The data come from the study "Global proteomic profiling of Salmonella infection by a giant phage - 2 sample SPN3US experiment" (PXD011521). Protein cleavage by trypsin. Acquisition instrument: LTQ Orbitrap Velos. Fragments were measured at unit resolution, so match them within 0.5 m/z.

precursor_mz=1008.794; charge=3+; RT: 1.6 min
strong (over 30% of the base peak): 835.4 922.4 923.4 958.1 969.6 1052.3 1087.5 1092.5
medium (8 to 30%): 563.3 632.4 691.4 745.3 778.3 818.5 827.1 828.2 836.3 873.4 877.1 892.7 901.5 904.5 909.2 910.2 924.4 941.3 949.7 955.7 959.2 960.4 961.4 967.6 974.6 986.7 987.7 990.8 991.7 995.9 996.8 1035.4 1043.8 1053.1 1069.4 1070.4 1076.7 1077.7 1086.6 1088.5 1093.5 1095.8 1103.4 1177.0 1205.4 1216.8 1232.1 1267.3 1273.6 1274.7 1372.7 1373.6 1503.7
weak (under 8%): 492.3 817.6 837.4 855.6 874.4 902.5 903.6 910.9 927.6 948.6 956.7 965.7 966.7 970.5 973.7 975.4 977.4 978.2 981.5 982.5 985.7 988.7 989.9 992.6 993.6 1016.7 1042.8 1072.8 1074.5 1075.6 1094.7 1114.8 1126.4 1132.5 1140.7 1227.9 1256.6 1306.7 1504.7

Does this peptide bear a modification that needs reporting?
No, nothing to report.

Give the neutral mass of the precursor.
M = (m/z − 1.00728) × 3 = 3023.360 Da.

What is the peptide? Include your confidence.
MEDQQLQTLGEVMTNTLGISGSQADSDR
Match probability: 99%

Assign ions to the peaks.
492.3: y4, 563.3: y5, 632.4: b5, 691.4: y6, 745.3: b6, 778.3: y7, 827.1: y16++, 835.4: y8, 836.3: y8 iso1, 873.4: b7, 874.4: b7 iso1, 901.5: b16-H2O++, 922.4: y9, 923.4: y9 iso1, 941.3: y18++, 958.1: b17-H2O++, 969.6: y19++, 986.7: b18-H2O++, 1035.4: y10, 1052.3: b19++, 1074.5: y11-H2O, 1076.7: y21++, 1086.6: b20-H2O++, 1087.5: b9, 1088.5: b9 iso1, 1092.5: y11, 1093.5: y11 iso1, 1095.8: b20++, 1140.7: y22++, 1205.4: y12, 1232.1: b23++, 1256.6: b11-NH3, 1267.3: b24++, 1273.6: b11, 1274.7: b11 iso1, 1306.7: y13, 1372.7: b12, 1373.6: b12 iso1, 1503.7: b13

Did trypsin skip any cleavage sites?
No.

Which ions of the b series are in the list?
b5, b6, b7, b9, b11, b12, b13, b19, b20, b23 and b24.

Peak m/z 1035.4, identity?
m/z 1035.4 is due to y10, that is, the last 10 residues (ISGSQADSDR), charge 1+.

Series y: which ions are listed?
y4, y5, y6, y7, y8, y9, y10, y11, y12, y13, y16, y18, y19, y21 and y22.